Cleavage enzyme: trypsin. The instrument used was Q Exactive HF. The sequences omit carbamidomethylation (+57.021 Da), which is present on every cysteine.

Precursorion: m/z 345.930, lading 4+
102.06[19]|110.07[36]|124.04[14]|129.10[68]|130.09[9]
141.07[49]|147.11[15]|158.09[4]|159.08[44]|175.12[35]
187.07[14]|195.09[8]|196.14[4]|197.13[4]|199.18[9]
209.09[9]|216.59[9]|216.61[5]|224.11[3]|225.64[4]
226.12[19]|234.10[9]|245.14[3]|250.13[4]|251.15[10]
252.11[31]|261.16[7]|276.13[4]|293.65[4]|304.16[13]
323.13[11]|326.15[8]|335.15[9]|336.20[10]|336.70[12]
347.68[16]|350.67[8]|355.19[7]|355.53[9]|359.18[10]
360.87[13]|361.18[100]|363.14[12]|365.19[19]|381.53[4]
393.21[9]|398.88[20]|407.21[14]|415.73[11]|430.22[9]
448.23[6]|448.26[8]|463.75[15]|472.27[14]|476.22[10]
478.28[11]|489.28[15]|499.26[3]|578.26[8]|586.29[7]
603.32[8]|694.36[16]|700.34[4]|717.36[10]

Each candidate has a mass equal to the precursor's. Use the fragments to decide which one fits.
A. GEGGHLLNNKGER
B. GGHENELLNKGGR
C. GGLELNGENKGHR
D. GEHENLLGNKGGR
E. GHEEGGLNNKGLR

Option A.

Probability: 0.99
Ions assigned: 175.12: y1; 304.16: y2; 361.18: y3; 489.28: y4; 245.14: y4^2; 603.32: y5; 717.36: y6; 359.18: y6^2; 415.73: y7^2; 472.27: y8^2; 360.87: y9^3; 398.88: y11^3; 187.07: b2; 276.13: b6^2; 158.09: y1-NH3; 586.29: y5-NH3; 293.65: y5-NH3^2; 700.34: y6-NH3; 350.67: y6-NH3^2; 407.21: y7-NH3^2; 463.75: y8-NH3^2; 159.08: a2; 195.09: int. GH; 251.15: int. HL; 252.11: int. GGH; 365.19: int. GGHL; 478.28: int. HLLN; 102.06: imm(E); 110.07: imm(H)